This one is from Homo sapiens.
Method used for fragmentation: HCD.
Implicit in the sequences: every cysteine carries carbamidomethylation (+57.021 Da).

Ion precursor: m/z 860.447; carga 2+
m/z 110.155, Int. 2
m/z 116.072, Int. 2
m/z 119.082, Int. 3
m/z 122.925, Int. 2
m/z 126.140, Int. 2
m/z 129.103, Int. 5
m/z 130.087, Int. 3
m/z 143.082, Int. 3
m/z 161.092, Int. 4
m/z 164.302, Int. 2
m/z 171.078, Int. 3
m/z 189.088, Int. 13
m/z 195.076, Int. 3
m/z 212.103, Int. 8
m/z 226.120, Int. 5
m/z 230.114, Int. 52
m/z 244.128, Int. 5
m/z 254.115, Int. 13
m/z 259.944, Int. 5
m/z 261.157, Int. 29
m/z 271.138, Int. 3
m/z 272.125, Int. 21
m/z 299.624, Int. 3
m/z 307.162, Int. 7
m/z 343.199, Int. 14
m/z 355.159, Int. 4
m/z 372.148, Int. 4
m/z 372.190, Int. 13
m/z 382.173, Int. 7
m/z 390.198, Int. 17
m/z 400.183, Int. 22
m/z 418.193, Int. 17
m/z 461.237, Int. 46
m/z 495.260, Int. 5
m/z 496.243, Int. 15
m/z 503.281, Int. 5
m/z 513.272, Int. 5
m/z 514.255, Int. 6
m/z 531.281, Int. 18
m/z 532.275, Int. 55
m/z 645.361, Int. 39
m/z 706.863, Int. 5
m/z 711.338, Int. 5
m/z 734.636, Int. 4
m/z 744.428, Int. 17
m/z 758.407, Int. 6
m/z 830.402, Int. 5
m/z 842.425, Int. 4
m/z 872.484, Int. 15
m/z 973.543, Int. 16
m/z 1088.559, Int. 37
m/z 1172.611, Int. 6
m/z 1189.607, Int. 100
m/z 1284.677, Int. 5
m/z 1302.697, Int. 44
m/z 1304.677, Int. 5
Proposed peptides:
1. STTQLTDTQVLAAENK - 99%
Mods: none
Formula: C71H122N20O29
Monoisotopic mass: 1718.8687 Da
Matched intensity: 85%
Bonds covered: 12 of 15
Organism: Homo sapiens
Order not fixed by the main ion series: S1-T2, T3-Q4, N15-K16
Interpreted peaks: y2 (261.16), y3 (390.20), y4 (461.24), y5 (532.28), y6 (645.36), y7 (744.43), y8 (872.48), y9 (973.54), y10 (1088.56), y11 (1189.61), y12 (1302.70), b2 (189.09), b4 (418.19), b5 (531.28), y1-H2O (129.10), y1-NH3 (130.09), y2-NH3 (244.13), y3-H2O (372.19), y12-H2O (1284.68), y13-H2O²⁺ (706.86), b2-H2O (171.08), b3-H2O (272.13), b4-H2O (400.18), b5-H2O (513.27), b5-NH3 (514.26), b8-H2O (830.40), a2 (161.09), a5 (503.28), int AA (143.08), int TQ-H2O (212.10), int TQ (230.11), int TQL (343.20)